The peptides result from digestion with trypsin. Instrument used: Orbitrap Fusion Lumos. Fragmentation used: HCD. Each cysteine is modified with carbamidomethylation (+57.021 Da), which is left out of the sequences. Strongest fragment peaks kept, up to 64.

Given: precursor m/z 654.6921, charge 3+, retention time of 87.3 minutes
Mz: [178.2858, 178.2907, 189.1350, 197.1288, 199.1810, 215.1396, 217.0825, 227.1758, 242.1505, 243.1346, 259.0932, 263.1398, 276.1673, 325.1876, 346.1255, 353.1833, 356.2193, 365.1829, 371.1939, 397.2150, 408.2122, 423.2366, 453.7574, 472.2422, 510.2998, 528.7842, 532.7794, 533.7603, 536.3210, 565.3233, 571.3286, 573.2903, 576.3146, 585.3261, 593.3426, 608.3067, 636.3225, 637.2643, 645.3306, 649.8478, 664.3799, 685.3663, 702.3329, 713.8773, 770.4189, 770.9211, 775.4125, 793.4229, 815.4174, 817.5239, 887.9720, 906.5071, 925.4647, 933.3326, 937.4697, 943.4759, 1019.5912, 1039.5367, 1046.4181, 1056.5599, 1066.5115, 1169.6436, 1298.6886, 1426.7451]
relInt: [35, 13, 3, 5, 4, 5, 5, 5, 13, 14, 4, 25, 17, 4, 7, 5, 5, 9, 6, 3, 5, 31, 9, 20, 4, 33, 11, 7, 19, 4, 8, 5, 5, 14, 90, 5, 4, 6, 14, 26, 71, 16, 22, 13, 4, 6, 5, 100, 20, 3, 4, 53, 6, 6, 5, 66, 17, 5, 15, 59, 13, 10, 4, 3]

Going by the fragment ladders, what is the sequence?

In neutral form, the 3+ precursor at m/z 654.6921 has a mass of 1961.054 Da.

The y series goes from the C-terminus, and its starting value is water plus a proton (19.018):
y? 189.1350: +170.1172 = a gap that may be A + V, or G + L/I (this step gives no order)
y? 276.1673: +87.0323 = S
y? 423.2366: +147.0693 = F
y? 536.3210: +113.0844 = L/I
y? 593.3426: +57.0216 = G
y? 664.3799: +71.0373 = A
y? 793.4229: +129.0430 = E
y? 906.5071: +113.0842 = L/I
y? 1019.5912: +113.0841 = L/I
From the final y ion to the whole peptide (MH+): 942.47 = an unassigned stretch

The b ladder begins at 1.007 (a proton) and is read from the N-terminus:
b? 573.2903: +572.2830 = an unassigned stretch
b? 702.3329: +129.0426 = E
b? 815.4174: +113.0845 = L/I
b? 943.4759: +128.0585 = Q
b? 1056.5599: +113.0840 = L/I
b? 1169.6436: +113.0837 = L/I
b? 1298.6886: +129.0450 = E
b? 1426.7451: +128.0565 = a gap that may be Q, or A + G (this step gives no order)

Sequence with mass gaps: {572.2830}ELQLLEAGLFS{170.1172}. Leu and Ile weigh the same, so both are written L.

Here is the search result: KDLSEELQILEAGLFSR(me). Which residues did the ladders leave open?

KDLSE accounts for the 572.2830 gap (calc. 572.281).
R(me) accounts for the 170.1172 gap (calc. 170.117).
Peptide mass: 1961.047 Da (calculated).

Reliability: 90%
Peak labels: {"189.1350": "y1", "199.1810": "IL-CO internal", "215.1396": "EL-CO internal", "217.0825": "SE internal", "227.1758": "IL internal", "242.1505": "LQ internal", "243.1346": "EL internal", "259.0932": "EE internal", "276.1673": "y2", "346.1255": "SEE internal", "353.1833": "ELQ-H2O internal", "356.2193": "ILE internal", "371.1939": "ELQ internal", "397.2150": "y7^2", "408.2122": "b7^2", "423.2366": "y3", "453.7574": "y8^2", "472.2422": "b8^2", "510.2998": "y9^2", "528.7842": "b9^2", "536.3210": "y4", "565.3233": "y10-H2O^2", "573.2903": "b5", "576.3146": "y5-NH3", "585.3261": "b10^2", "593.3426": "y5", "649.8478": "b11^2", "664.3799": "y6", "685.3663": "b12^2", "702.3329": "b6", "713.8773": "b13^2", "770.4189": "b14^2", "770.9211": "b14^2 isotope", "775.4125": "y7-H2O", "793.4229": "y7", "815.4174": "b7", "906.5071": "y8", "925.4647": "b8-H2O", "943.4759": "b8", "1019.5912": "y9", "1039.5367": "b9-NH3", "1056.5599": "b9", "1169.6436": "b10", "1298.6886": "b11", "1426.7451": "b13"}